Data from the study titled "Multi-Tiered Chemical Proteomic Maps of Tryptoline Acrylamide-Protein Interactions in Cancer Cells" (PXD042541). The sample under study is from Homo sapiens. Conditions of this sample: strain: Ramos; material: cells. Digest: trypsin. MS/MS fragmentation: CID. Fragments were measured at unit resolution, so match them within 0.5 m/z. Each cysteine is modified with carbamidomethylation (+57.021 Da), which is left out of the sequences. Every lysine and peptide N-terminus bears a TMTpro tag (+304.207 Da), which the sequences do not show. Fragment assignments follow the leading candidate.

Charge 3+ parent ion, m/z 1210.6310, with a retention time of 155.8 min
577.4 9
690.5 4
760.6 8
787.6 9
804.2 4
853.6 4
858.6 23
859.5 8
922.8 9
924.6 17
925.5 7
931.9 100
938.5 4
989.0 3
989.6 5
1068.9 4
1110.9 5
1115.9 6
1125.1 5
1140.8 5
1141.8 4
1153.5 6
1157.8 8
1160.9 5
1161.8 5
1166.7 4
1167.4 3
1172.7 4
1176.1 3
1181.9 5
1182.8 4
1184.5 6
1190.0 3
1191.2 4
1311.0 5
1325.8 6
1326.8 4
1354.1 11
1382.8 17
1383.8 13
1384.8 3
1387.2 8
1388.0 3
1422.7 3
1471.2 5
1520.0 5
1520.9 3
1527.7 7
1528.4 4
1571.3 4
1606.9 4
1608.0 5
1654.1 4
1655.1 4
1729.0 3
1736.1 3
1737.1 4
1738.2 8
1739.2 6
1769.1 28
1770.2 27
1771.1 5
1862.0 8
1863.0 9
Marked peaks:
y6 690.5
y7 853.6
y8 924.6
y10 1140.8
y12 1325.8
y13 1382.8
y14 1520.0
y14^2 760.6
y15 1606.9
y15^2 804.2
y18 1862.0
y18^2 931.9
y22^2 1160.9
b5 787.6
b6 858.6
b8 1068.9
b9 1181.9
b10 1311.0
b13 1654.1
b14 1769.1
b20^2 1153.5
b24^2 1354.1
y18-H2O^2 922.8
b3 or y5 577.4
b6 iso1 859.5
y8 iso1 925.5
y10 iso1 1141.8
b9 iso1 1182.8
y12 iso1 1326.8
y13 iso1 1383.8
y14 iso1 1520.9
y15 iso1 1608.0
b13 iso1 1655.1
b14 iso1 1770.2
y18 iso1 1863.0
Candidate: GQSPLAPLLETLEDPSASHGGQTDAYLTLTSR
Probability: 99%
Elemental formula: C151[13C]7H254N40[15N]2O55; Calculated monoisotopic mass: 3628.8545 Da; Precursor mass error: +4.6 ppm; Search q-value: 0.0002; Source protein: Telomere-associated protein RIF1 (RIF1, Q5UIP0)